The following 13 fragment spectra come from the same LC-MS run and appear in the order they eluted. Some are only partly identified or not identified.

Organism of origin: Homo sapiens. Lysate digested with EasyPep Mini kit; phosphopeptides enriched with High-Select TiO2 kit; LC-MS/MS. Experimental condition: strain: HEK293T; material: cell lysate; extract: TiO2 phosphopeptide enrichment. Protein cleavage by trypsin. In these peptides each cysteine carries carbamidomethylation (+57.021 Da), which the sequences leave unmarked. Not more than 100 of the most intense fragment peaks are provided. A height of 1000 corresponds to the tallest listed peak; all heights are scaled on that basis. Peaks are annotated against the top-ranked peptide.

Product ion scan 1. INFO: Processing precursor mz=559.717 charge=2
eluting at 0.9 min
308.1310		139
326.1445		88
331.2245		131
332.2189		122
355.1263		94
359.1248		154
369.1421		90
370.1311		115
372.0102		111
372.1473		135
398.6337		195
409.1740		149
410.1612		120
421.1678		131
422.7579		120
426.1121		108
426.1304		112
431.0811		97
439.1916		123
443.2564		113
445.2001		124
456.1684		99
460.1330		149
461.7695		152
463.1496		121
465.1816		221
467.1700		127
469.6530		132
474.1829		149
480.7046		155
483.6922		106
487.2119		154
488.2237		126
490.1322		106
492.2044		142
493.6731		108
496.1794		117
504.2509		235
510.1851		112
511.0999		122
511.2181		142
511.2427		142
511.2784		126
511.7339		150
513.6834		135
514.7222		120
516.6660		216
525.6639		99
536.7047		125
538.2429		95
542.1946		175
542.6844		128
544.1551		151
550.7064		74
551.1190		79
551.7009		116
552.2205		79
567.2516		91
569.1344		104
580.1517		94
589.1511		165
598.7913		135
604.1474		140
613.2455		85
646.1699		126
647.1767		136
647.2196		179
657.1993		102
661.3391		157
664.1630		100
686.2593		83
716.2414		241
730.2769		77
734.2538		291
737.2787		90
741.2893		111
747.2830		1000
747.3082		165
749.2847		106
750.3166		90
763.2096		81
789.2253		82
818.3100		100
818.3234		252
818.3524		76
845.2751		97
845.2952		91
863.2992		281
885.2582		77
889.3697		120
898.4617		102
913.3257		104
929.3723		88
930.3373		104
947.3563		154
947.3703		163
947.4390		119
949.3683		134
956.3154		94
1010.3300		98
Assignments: 355.1263 [b4-NH3] | 372.1473 [b4] | 465.1816 [y8-H2O++] | 474.1829 [y8++] | 504.2509 [y5] | 550.7064 [p-H2O++] | 747.2830 [y6] | 818.3234 [y7] | 930.3373 [y8-NH3] | 947.3563 [y8]
Assignment: GNEAY[Phospho]SGNAR
Est. probability: 90%
PTMs: phosphorylation on Y5
Intensity explained: 18%
Measured neutral mass: 1117.419 Da

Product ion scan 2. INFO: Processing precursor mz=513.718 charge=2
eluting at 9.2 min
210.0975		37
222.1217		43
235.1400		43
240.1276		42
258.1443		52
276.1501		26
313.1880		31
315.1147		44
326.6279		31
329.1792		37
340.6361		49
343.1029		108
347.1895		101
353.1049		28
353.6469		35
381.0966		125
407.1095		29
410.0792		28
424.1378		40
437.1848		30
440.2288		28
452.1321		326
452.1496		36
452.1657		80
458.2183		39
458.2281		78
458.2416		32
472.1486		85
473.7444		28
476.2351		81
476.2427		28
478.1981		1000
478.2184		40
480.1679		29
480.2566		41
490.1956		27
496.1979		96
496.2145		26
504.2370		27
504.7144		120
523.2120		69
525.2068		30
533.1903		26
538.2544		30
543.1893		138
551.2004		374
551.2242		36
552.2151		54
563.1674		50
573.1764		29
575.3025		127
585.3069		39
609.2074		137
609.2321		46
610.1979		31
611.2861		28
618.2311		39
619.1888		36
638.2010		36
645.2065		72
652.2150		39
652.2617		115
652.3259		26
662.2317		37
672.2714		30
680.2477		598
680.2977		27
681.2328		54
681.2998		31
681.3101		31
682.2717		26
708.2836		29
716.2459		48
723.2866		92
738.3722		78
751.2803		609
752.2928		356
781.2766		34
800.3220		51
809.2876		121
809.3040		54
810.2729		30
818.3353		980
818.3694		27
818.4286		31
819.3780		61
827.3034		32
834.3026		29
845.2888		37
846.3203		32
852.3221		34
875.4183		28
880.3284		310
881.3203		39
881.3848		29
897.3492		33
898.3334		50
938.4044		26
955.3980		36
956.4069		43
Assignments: 258.1443 [y2-H2O] | 276.1501 [y2] | 329.1792 [y3-H2O] | 343.1029 [int(Y[Phospho]V)] | 347.1895 [y3] | 381.0966 [int(HY[Phospho])] | 424.1378 [a3] | 452.1321 [b3] | 458.2281 [y4-H2O] | 472.1486 [int(Y[Phospho]VE)] | 476.2351 [y4] | 478.1981 [y7++] | 504.7144 [p-H2O++] | 533.1903 [b4-H2O] | 551.2004 [b4] | 575.3025 [y5] | 609.2074 [int(HY[Phospho]VE)] | 662.2317 [b5-H2O] | 680.2477 [b5] | 723.2866 [a6] | 751.2803 [b6] | 800.3220 [y6-H2O] | 818.3353 [y6] | 852.3221 [a7] | 880.3284 [b7] | 955.3980 [y7] | 956.4069 [y7 isotope]
Assignment: AHY[Phospho]VEAEK
Est. probability: 99%
PTMs: phosphorylation on Y3
Intensity explained: 63%
Measured neutral mass: 1025.421 Da

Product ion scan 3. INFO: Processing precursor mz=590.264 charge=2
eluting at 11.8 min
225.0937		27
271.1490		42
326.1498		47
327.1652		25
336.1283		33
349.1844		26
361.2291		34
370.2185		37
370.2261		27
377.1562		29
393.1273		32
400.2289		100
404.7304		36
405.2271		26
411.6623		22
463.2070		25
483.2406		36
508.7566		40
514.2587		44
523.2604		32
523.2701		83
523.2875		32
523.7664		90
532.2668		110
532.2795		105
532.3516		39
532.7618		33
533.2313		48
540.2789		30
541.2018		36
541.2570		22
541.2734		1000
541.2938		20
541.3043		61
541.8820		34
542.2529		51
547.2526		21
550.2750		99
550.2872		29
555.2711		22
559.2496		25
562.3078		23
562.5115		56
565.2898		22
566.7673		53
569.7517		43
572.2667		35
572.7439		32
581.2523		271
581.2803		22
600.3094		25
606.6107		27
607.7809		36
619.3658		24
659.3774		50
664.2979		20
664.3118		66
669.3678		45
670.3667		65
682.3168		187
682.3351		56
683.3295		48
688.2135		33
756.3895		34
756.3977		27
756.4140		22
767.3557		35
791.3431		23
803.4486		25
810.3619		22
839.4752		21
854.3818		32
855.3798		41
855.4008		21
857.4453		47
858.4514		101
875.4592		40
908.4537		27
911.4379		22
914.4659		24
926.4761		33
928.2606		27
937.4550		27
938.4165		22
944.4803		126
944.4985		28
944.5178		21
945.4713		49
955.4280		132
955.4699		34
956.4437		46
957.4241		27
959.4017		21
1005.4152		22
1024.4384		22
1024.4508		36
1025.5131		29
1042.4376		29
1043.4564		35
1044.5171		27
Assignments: 326.1498 [b3] | 400.2289 [y3] | 541.2734 [p-H3PO4++] | 581.2523 [p-H2O++] | 669.3678 [y6-H3PO4] | 682.3168 [b7-H3PO4] | 756.3977 [y7-H3PO4] | 767.3557 [y6] | 854.3818 [y7] | 857.4453 [y8-H3PO4] | 938.4165 [y8-NH3] | 944.4803 [y9-H3PO4] | 955.4280 [y8] | 1005.4152 [b9] | 1024.4508 [y9-H2O] | 1042.4376 [y9]
Assignment: HSTSSLS[Phospho]PQR
Est. probability: 80%
Not ruled out: HSTSS[Phospho]LSPQR (confidence 15%)
Localization is not certain.
Measured neutral mass: 1178.513 Da

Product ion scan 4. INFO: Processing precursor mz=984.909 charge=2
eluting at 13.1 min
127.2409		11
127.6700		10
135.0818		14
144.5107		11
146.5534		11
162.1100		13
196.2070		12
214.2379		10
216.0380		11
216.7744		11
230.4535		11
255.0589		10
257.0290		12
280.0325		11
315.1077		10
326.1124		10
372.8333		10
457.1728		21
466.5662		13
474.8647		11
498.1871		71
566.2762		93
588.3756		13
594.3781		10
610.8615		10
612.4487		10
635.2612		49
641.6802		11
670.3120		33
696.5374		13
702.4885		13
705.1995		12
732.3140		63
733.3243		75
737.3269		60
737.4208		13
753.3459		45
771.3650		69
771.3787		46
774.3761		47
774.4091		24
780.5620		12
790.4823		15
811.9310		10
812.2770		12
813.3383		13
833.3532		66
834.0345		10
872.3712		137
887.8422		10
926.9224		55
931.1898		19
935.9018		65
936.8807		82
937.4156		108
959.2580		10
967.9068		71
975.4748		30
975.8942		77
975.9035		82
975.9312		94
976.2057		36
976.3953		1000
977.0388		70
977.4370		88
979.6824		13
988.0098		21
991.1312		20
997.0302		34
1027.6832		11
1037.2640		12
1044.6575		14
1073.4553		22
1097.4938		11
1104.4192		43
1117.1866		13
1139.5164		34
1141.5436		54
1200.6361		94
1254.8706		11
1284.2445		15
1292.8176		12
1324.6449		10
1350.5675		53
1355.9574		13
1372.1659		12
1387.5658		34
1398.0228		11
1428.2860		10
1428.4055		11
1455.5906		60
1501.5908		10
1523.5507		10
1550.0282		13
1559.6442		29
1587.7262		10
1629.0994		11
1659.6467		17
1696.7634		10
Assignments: 498.1871 [y4] | 635.2612 [y5] | 670.3120 [b7] | 732.3140 [y6] | 753.3459 [b8-H2O] | 771.3650 [b8] | 833.3532 [y7] | 935.9018 [p-H3PO4++] | 975.9035 [p-H2O++] | 976.3953 [p-NH3++] | 1139.5164 [b12-H3PO4]
Assignment: QPASAQSTPS[Phospho]TTPHSS[Phospho]PK
Est. probability: 30%
Not ruled out: QPASAQSTPST[Phospho]TPHSS[Phospho]PK (confidence 15%); QPASAQSTPS[Phospho]TTPHS[Phospho]SPK (confidence 10%); QPAS[Phospho]AQSTPSTTPHSS[Phospho]PK (confidence 5%)
Localization is not certain.
Measured neutral mass: 1967.803 Da

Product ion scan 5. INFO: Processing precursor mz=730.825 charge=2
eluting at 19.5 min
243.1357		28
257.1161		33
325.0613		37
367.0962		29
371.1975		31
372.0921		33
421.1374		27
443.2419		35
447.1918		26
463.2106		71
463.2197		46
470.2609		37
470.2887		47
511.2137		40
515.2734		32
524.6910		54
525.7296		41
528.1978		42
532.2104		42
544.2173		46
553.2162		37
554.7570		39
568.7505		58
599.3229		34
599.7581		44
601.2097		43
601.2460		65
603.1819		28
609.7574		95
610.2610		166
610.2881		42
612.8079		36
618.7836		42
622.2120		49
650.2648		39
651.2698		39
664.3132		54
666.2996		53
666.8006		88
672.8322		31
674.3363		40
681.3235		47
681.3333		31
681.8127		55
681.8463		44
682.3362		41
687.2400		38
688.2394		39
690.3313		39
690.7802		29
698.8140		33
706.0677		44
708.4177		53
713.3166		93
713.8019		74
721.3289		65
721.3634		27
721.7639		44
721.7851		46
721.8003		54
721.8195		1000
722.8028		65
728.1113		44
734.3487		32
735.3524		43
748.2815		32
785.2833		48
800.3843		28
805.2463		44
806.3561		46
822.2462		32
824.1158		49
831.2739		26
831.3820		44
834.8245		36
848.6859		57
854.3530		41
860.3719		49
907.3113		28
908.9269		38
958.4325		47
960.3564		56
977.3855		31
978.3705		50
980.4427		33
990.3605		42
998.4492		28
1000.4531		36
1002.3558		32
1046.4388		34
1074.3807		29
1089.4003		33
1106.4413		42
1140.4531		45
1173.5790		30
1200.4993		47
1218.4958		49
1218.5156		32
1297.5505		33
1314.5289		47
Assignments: 243.1357 [b2] | 463.2106 [y4] | 528.1978 [int(QY[Phospho]R)] | 544.2173 [y8-H2O++] | 553.2162 [y8++] | 601.2460 [y9-NH3++] | 609.7574 [y9++] | 666.2996 [y10++] | 681.8463 [p-H3PO4++] | 721.8195 [p-H2O++] | 734.3487 [y6] | 960.3564 [y7-NH3] | 977.3855 [y7] | 980.4427 [b7-H2O] | 998.4492 [b7] | 1200.4993 [y9-H2O] | 1218.5156 [y9] | 1314.5289 [b10]
Assignment: ELLQY[Phospho]RDNSDK
Est. probability: 99%
PTMs: phosphorylation on Y5
Intensity explained: 33%
Measured neutral mass: 1459.635 Da

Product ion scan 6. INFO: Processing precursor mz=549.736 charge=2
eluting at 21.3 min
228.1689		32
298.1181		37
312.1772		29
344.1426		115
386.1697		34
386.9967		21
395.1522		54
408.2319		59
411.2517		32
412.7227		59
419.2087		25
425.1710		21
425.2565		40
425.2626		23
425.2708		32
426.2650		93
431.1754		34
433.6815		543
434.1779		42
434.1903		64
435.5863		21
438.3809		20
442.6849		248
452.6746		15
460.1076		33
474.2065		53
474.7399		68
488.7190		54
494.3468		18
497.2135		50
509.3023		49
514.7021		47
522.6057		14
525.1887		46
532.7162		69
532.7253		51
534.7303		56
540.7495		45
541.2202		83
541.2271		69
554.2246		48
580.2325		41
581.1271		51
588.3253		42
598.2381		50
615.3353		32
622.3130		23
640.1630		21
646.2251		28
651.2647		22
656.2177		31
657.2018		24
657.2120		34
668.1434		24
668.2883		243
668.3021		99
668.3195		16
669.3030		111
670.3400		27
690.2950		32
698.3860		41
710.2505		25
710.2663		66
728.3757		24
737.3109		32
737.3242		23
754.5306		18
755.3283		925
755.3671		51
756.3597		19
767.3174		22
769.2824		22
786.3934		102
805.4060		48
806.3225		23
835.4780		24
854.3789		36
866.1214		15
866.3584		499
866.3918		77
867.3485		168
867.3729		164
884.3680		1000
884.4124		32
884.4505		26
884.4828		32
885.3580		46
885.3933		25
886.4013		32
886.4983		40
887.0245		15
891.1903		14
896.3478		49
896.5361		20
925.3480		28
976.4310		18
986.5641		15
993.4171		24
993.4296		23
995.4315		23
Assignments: 312.1772 [y2] | 344.1426 [b3] | 408.2319 [y3-NH3] | 425.2626 [y3] | 431.1754 [b4] | 433.6815 [y6-H2O++] | 434.1779 [y6-NH3++] | 442.6849 [y6++] | 460.1076 [int(ESY[Phospho])] | 541.2202 [p-NH3++] | 651.2647 [y4-NH3] | 668.2883 [y4] | 737.3109 [y5-H2O] | 755.3283 [y5] | 769.2824 [b6-H2O] | 866.3584 [y6-H2O] | 867.3485 [y6-NH3] | 884.3680 [y6]
Assignment: DVESY[Phospho]IHR
Est. probability: 99%
PTMs: phosphorylation on Y5
Intensity explained: 56%
Measured neutral mass: 1097.457 Da

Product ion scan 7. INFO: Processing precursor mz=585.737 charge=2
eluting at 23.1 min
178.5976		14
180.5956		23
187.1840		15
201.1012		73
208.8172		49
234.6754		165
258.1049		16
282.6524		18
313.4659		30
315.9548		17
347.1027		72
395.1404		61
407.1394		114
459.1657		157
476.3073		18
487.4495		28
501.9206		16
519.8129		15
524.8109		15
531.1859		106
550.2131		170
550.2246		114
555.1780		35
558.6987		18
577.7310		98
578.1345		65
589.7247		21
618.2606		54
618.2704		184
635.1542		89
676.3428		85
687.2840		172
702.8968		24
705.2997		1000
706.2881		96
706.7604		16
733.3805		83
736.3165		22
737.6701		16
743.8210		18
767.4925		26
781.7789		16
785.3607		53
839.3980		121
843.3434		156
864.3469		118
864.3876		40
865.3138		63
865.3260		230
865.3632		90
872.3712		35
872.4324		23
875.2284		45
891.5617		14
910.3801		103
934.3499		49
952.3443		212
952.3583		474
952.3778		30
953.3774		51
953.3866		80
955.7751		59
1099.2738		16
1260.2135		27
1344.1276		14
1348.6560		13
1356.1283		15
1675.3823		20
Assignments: 201.1012 [b2-H2O] | 395.1404 [int(FSC)] | 531.1859 [int(SSY[Phospho]I)] | 550.2131 [y8++] | 578.1345 [int(CSSY[Phospho])] | 618.2606 [y4] | 687.2840 [y5-H2O] | 705.2997 [y5] | 865.3260 [y6] | 934.3499 [y7-H2O] | 952.3583 [y7]
Assignment: AFSCSSY[Phospho]IR
Est. probability: 99%
PTMs: phosphorylation on Y7
Intensity explained: 44%
Measured neutral mass: 1169.459 Da

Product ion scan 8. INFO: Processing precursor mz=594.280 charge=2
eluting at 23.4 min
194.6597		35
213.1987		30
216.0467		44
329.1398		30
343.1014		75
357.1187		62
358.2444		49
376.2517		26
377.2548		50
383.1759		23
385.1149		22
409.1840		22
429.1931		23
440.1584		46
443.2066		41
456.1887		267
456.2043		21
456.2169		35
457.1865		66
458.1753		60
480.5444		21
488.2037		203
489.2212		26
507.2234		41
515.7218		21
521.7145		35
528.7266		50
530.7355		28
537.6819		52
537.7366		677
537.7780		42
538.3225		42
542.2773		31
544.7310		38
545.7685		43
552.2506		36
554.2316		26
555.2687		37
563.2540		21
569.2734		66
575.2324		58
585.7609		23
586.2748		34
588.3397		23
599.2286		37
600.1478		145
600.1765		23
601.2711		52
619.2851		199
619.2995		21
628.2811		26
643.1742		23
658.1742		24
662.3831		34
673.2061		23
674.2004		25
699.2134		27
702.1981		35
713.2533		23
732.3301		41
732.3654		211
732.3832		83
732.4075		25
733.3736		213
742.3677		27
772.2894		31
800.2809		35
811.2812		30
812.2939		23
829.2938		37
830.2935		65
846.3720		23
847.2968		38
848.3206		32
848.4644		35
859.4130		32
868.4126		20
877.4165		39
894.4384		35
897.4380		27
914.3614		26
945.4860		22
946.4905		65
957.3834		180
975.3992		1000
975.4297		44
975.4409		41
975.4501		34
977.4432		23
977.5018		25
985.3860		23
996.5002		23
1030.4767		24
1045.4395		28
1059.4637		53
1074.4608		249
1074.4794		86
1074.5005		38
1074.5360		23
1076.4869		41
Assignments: 357.1187 [int(Y[Phospho]L)] | 358.2444 [y3-H2O] | 376.2517 [y3] | 456.1887 [b3] | 488.2037 [y6++] | 528.7266 [y7-H2O++] | 537.7366 [y7++] | 569.2734 [b4] | 585.7609 [p-NH3++] | 600.1478 [int(Y[Phospho]LY[Phospho])] | 601.2711 [y4-H2O] | 619.2851 [y4] | 699.2134 [int(VY[Phospho]LY[Phospho])] | 732.3654 [y5] | 812.2939 [b5] | 957.3834 [y6-H2O] | 975.3992 [y6] | 1074.4608 [y7]
Assignment: IVY[Phospho]LY[Phospho]TKK
Est. probability: 99%
PTMs: phosphorylation on Y3 and phosphorylation on Y5
Intensity explained: 53%
Measured neutral mass: 1186.545 Da

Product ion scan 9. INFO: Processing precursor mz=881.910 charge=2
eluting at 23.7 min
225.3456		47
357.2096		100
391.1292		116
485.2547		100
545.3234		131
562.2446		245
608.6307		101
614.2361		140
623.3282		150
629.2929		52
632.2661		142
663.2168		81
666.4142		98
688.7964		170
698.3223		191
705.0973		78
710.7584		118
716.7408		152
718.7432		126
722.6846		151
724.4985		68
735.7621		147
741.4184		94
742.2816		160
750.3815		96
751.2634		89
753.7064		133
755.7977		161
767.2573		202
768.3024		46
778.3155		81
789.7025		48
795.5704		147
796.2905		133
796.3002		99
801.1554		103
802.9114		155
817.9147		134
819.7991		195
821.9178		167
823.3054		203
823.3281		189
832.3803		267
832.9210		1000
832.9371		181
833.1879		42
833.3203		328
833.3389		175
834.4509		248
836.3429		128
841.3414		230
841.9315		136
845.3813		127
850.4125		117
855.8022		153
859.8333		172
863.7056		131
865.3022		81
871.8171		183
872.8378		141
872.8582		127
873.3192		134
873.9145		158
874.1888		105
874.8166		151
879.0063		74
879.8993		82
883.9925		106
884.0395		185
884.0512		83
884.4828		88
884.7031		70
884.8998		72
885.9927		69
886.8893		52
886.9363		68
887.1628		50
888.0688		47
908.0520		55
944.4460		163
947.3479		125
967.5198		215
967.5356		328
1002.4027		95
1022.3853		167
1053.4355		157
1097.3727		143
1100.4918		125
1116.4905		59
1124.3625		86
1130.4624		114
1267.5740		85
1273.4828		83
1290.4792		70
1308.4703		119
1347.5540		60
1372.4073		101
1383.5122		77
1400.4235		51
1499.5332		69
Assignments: 485.2547 [b4] | 629.2929 [b6] | 698.3223 [b7-H3PO4] | 741.4184 [y7] | 768.3024 [a7] | 796.3002 [b7] | 832.9210 [p-H3PO4++] | 967.5198 [y9] | 1022.3853 [b9] | 1116.4905 [y10-H2O] | 1347.5540 [b12]
Assignment: ARQEGSS[Phospho]PEPVEGLAR
Est. probability: 85%
PTMs: phosphorylation on S7
Intensity explained: 15%
Measured neutral mass: 1761.805 Da

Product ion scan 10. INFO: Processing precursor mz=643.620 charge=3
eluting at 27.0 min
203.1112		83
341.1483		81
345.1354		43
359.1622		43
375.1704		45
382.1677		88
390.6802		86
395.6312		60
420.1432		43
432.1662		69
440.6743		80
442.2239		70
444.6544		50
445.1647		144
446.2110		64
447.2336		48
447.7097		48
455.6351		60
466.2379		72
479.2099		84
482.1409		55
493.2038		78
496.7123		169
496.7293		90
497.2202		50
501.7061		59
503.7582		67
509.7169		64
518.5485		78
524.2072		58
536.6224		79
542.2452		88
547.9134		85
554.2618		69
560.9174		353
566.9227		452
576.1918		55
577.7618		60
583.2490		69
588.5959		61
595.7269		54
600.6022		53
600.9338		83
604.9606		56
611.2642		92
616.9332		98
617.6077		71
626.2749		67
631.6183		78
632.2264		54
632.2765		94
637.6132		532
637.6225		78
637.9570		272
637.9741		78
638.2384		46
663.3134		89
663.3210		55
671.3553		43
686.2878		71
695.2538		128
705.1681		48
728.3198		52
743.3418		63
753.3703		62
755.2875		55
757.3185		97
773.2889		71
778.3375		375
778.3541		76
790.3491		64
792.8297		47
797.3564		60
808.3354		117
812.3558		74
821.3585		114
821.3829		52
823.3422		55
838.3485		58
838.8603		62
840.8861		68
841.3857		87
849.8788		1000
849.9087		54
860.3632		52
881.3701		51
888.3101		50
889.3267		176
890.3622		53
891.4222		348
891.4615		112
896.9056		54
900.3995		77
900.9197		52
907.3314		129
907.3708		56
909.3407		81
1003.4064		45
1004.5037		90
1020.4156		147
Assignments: 345.1354 [b4] | 446.2110 [y7++] | 447.2336 [y3] | 482.1409 [int(TY[Phospho]H)] | 547.9134 [y13+++] | 566.9227 [y14+++] | 600.6022 [y15+++] | 600.9338 [y15+++ isotope] | 637.6132 [p-H2O+++] | 663.3134 [y5] | 778.3375 [y6] | 812.3558 [y13-H2O++] | 821.3585 [y13++] | 840.8861 [y14-H2O++] | 841.3857 [y14-H2O++ isotope] | 849.8788 [y14++] | 891.4222 [y7] | 900.3995 [y15++] | 907.3314 [b8-H2O] | 1004.5037 [y8] | 1020.4156 [b9-H2O]
Assignment: ETGGTY[Phospho]HVILDESHYK
Est. probability: 98%
PTMs: phosphorylation on Y6
Intensity explained: 40%
Measured neutral mass: 1927.838 Da

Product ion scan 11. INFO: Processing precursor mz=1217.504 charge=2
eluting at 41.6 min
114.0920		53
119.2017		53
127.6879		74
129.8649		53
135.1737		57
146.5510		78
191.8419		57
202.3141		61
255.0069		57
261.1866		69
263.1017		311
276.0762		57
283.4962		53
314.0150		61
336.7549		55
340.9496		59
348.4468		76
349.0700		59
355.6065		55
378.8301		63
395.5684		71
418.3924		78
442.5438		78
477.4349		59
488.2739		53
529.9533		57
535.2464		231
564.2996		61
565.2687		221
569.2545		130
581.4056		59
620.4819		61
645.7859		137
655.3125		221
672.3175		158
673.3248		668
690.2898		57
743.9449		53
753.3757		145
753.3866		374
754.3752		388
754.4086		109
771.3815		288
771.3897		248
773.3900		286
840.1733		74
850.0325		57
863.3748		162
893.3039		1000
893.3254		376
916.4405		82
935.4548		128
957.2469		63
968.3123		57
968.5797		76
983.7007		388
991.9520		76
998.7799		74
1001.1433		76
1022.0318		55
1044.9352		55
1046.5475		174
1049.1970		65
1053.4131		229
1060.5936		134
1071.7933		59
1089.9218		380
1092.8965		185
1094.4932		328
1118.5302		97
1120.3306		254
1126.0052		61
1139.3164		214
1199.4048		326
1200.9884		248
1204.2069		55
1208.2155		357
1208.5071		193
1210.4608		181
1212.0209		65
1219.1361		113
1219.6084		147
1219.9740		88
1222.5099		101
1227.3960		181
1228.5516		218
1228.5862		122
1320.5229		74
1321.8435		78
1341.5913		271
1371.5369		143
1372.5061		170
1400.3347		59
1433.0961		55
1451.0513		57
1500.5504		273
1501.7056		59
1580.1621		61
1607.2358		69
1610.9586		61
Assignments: 535.2464 [y4] | 672.3175 [b7] | 753.3757 [b8-H2O] | 771.3897 [b8] | 893.3039 [y6] | 916.4405 [b9-H2O] | 1089.9218 [y17++] | 1208.5071 [p-H2O++] | 1341.5913 [b12] | 1371.5369 [y10] | 1500.5504 [y11]
Assignment: ALAEDATVYEYDSIY[Phospho]DEMQK
Est. probability: 90%
PTMs: phosphorylation on Y15
Intensity explained: 21%
Measured neutral mass: 2432.993 Da

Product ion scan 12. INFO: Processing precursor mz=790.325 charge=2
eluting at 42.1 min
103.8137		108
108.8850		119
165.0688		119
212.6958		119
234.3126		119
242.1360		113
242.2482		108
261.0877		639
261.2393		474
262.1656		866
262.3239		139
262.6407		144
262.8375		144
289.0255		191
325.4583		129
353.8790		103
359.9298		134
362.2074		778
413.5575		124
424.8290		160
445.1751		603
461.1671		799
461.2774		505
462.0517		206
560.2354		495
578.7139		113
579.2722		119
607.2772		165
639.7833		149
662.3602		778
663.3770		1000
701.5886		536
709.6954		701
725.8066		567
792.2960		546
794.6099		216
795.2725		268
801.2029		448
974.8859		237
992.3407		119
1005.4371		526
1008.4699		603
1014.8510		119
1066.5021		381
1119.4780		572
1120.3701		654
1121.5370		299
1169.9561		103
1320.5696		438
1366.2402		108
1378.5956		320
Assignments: 261.0877 [b2] | 461.1671 [b4] | 560.2354 [y9++] | 662.3602 [y6] | 801.2029 [b6-H2O] | 1119.4780 [y9] | 1120.3701 [b9]
Assignment: MEAEDY[Phospho]VMAVVDK
Est. probability: 90%
PTMs: phosphorylation on Y6
Intensity explained: 25%
Measured neutral mass: 1578.635 Da

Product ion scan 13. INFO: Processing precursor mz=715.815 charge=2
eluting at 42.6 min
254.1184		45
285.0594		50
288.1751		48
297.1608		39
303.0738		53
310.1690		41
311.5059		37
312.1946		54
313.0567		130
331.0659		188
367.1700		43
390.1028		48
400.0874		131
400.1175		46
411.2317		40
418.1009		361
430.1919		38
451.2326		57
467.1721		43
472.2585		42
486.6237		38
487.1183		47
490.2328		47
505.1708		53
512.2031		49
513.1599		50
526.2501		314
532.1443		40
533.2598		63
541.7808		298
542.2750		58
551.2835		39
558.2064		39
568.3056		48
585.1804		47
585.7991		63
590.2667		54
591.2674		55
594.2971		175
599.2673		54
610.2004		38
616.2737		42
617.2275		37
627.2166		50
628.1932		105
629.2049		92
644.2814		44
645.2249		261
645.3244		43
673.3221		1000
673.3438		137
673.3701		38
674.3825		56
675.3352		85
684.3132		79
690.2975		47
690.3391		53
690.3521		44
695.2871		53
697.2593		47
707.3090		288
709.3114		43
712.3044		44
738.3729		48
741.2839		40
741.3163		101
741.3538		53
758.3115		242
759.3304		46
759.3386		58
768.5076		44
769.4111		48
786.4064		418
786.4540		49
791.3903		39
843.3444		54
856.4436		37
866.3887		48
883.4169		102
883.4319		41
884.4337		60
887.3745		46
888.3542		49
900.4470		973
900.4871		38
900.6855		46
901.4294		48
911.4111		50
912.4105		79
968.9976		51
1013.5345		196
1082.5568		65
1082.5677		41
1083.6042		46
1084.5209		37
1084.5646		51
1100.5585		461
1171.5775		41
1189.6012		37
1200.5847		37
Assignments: 303.0738 [a2] | 313.0567 [b2-H2O] | 331.0659 [b2] | 390.1028 [a3] | 400.0874 [b3-H2O] | 411.2317 [y3] | 418.1009 [b3] | 490.2328 [int(NLFD)] | 526.2501 [y4] | 541.7808 [y9-H2O++] | 542.2750 [y9-NH3++] | 585.7991 [y10-NH3++] | 594.2971 [y10++] | 627.2166 [b5-H2O] | 628.1932 [b5-NH3] | 645.2249 [b5] | 673.3221 [y5] | 707.3090 [p-NH3++] | 741.2839 [b6-NH3] | 758.3115 [b6] | 786.4064 [y6] | 883.4169 [y7-NH3] | 887.3745 [b7-H2O] | 888.3542 [b7-NH3] | 900.4470 [y7] | 1013.5345 [y8] | 1082.5568 [y9-H2O] | 1100.5585 [y9]
Assignment: Y[Phospho]SSLNLFDTYK
Est. probability: 99%
PTMs: phosphorylation on Y1
Intensity explained: 63%
Measured neutral mass: 1429.615 Da